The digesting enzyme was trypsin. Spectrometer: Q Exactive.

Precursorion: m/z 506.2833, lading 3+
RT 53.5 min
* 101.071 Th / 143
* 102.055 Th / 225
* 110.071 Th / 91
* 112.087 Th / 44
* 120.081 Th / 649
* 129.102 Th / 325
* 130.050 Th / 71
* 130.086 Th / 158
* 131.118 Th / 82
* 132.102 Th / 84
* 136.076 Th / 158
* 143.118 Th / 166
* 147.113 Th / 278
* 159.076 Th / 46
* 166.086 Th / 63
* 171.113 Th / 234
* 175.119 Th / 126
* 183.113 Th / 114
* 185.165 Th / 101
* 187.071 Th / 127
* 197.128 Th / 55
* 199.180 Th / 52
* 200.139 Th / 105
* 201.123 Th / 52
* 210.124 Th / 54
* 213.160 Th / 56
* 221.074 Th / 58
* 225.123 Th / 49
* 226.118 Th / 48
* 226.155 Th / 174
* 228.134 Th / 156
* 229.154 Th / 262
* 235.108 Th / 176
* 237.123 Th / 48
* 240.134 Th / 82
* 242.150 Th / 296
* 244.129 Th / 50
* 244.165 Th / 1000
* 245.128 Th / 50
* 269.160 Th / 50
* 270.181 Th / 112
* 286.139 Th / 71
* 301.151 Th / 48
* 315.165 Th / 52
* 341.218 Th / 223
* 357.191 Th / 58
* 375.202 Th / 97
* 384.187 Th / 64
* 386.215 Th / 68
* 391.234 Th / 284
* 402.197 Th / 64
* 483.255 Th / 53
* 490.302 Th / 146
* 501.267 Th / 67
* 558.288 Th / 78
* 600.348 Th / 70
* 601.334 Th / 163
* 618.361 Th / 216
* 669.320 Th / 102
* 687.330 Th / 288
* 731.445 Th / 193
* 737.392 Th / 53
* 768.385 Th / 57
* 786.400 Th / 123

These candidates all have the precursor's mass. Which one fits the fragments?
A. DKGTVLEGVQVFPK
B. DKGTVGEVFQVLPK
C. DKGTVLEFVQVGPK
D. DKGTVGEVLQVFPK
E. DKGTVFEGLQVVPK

The answer is D, DKGTVGEVLQVFPK.

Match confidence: 99%
Fragment assignments:
  244.165 y2
  120.081 Imm-F
  129.102 y1-H2O
  242.150 internal-LQ
  687.330 b7
  391.234 y3
  147.113 y1
  102.055 Imm-E
  341.218 internal-VLQ
  618.361 y5
  731.445 y6
  226.155 y2-H2O
  601.334 y5-NH3
  130.086 y1-NH3
  228.134 internal-QV
  490.302 y4
  101.071 Imm-Q
  187.071 internal-GE
  786.400 b8
  183.113 internal-TV-H2O
  200.139 internal-QV-CO
  669.320 b7-H2O
  185.165 internal-VL-CO
  375.202 internal-QVF
  558.288 b6
  286.139 internal-VGE
  501.267 b5
  384.187 b4-H2O
  402.197 b4
  768.385 b8-H2O
  213.160 internal-VL
  483.255 b5-H2O
  315.165 internal-GTVG
  201.123 internal-TV
  245.128 internal-FP
  244.129 b2
  226.118 b2-H2O
  301.151 b3
  159.076 internal-GT